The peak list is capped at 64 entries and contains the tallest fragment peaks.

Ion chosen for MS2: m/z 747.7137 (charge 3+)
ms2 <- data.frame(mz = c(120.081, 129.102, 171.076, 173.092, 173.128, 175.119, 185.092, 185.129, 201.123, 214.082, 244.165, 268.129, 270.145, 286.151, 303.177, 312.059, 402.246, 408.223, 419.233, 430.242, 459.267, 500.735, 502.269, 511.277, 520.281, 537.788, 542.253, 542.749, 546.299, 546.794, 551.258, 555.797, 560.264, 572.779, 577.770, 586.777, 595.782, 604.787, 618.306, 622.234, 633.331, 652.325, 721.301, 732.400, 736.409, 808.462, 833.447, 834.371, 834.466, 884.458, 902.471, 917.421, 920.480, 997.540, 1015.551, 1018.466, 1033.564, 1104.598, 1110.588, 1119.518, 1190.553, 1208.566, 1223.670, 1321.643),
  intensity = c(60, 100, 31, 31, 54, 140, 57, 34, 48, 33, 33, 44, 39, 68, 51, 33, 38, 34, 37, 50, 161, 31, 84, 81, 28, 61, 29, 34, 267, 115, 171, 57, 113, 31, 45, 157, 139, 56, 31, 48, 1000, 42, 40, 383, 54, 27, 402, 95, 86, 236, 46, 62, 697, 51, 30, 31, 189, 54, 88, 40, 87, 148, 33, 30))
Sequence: SGS(ph)PGRVLTTTALSTVSSGVQR
Conf.: highly likely, 95%
Close rivals: none close
Modifications: phosphorylation on S3
Chemical formula: C89H158N29O36P
Calculated monoisotopic mass: 2240.1162 Da
Mass error: +1.4 ppm
Backbone bonds with an ion: 14 of 21
Measured neutral mass: 2240.119 Da
Annotated peaks:
y1 175.119
y2 303.177
y3 402.246
y4 459.267
y5 546.299
y6 633.331
y7 732.400
y8 833.447
y9 920.480
y10 1033.564
y11 1104.598
b3 312.059
b6 622.234
b7 721.301
b12 1208.566
b12++ 604.787
b13 1321.643
y2-NH3 286.151
y8-H2O++ 408.223
y9-H2O 902.471
y10-H2O 1015.551
b3-H3PO4 214.082
b8-H3PO4 736.409
b9-H2O 917.421
b9-H3PO4++ 419.233
b10-H2O 1018.466
b11-H2O 1119.518
b11-H3PO4++ 520.281
b11-H2O++ 560.264
b12-H3PO4 1110.588
b12-H2O 1190.553
b12-H3PO4++ 555.797
b12-H2O++ 595.782
b13-H3PO4 1223.670
b13-H2O++ 652.325
int(TA) 173.092
int(LS-CO) 173.128
int(AL) 185.129
int(LS) 201.123

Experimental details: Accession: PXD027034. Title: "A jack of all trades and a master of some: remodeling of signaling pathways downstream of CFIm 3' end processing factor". The sample originates from Homo sapiens. The sample: material: cultured cells (cell line). Instrument | Q Exactive HF.